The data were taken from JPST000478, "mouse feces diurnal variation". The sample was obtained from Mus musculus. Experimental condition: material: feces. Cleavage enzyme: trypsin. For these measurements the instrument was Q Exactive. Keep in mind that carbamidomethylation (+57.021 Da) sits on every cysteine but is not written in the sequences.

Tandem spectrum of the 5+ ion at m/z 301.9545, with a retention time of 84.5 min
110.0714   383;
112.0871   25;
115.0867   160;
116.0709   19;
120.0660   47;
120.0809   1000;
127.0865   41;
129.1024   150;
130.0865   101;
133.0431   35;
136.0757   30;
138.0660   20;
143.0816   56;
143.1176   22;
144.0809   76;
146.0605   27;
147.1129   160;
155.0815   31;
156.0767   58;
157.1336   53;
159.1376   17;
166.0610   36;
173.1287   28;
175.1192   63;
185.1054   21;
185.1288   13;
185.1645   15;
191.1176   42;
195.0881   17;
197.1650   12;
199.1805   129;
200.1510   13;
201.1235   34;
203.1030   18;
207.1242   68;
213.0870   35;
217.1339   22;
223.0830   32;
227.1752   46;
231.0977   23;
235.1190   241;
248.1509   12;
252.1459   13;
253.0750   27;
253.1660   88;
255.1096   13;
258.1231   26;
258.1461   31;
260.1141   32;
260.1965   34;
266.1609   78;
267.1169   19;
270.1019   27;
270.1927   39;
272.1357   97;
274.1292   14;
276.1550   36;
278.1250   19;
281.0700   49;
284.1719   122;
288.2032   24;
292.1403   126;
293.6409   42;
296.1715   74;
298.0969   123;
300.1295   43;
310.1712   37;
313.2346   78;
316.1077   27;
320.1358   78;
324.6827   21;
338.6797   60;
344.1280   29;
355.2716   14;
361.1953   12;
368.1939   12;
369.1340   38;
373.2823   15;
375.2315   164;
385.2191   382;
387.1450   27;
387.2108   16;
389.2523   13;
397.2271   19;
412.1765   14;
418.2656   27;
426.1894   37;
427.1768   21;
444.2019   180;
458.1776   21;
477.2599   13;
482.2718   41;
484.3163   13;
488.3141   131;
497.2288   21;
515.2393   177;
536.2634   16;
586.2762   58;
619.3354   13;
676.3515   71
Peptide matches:
* IRDPHGPFAACHK (confident)
Mods: only the fixed ones | Precursor mass error: +0.2 ppm | Intensity explained: 68% | Backbone bonds with an ion: 10 of 12 | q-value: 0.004 | From protein: Mucin-2 (Fcgbp, E9Q9C6) | Residues: 2231-2243 | Observed mass: 1504.736 Da
Marked peaks: 110.07 -> H immonium; 112.09 -> R-NH3 immonium; 115.09 -> internal AA-CO; 120.08 -> F immonium; 127.09 -> b2-NH3 2+; 129.10 -> y1-H2O; 130.09 -> y1-NH3; 133.04 -> C(cam) immonium; 143.08 -> internal AA; 147.11 -> y1; 155.08 -> internal GP; 195.09 -> internal HG; 207.12 -> internal PH-CO; 213.09 -> internal DP; 235.12 -> internal PH; 253.17 -> b2-NH3; 258.12 -> y4 2+; 266.16 -> y2-H2O; 270.10 -> internal CH-CO; 270.19 -> b2; 272.14 -> internal RD; 284.17 -> y2; 292.14 -> internal PHG; 293.64 -> y5 2+; 298.10 -> internal CH; 310.17 -> b5 2+; 338.68 -> b6 2+; 368.19 -> b3-NH3; 369.13 -> internal ACH; 385.22 -> b3; 426.19 -> y3-H2O; 427.18 -> y3-NH3; 444.20 -> y3; 482.27 -> b4; 497.23 -> y4-H2O; 515.24 -> y4; 536.26 -> internal PHGPF; 586.28 -> y5; 619.34 -> b5; 676.35 -> b6